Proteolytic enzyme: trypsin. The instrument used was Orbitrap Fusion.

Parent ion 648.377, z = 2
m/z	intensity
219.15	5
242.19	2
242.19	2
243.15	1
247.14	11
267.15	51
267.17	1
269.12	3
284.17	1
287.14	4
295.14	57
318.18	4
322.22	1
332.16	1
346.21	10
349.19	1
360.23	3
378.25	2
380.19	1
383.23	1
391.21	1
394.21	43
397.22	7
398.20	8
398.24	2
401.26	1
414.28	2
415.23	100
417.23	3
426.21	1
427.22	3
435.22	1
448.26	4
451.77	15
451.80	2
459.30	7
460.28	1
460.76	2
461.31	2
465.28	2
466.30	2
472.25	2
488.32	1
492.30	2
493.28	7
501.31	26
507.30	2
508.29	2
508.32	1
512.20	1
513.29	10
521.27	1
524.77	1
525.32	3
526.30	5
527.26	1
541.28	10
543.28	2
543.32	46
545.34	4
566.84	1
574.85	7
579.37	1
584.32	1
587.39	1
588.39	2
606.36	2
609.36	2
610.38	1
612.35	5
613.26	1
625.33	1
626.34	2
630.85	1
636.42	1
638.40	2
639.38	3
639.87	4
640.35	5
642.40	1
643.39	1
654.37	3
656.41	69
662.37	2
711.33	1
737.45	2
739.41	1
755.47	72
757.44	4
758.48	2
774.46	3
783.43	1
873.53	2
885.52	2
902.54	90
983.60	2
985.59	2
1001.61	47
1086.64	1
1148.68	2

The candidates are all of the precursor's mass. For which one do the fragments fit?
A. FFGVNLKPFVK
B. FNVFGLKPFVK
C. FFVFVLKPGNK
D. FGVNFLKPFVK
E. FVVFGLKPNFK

C, sequence FFVFVLKPGNK. b and y ions matched to peaks: 5 for A, 2 for B, 16 for C, 2 for D and 6 for E.

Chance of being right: 0.99
Assigned peaks:
318.18  y3 +GNK
415.23  y4 +P
543.32  y5 +K
656.41  y6 +L
755.47  y7 +V
378.25  y7²⁺
902.54  y8 +F
451.77  y8²⁺
1001.61  y9 +V
501.31  y9²⁺
1148.68  y10 +F
574.85  y10²⁺
295.14  b2 +FF
394.21  b3 +V
541.28  b4 +F
640.35  b5 +V
397.22  y4-H2O
398.20  y4-NH3
526.30  y5-NH3
885.52  y8-NH3
267.15  a2
513.29  a4
612.35  a5
639.38  p-H2O²⁺
639.87  p-NH3²⁺
219.15  int. FV-CO
242.19  int. LK
247.14  int. FV
269.12  int. PGN
346.21  int. VFV
360.23  int. FVL
459.30  int. VFVL
488.32  int. FVLK
493.28  int. FVFV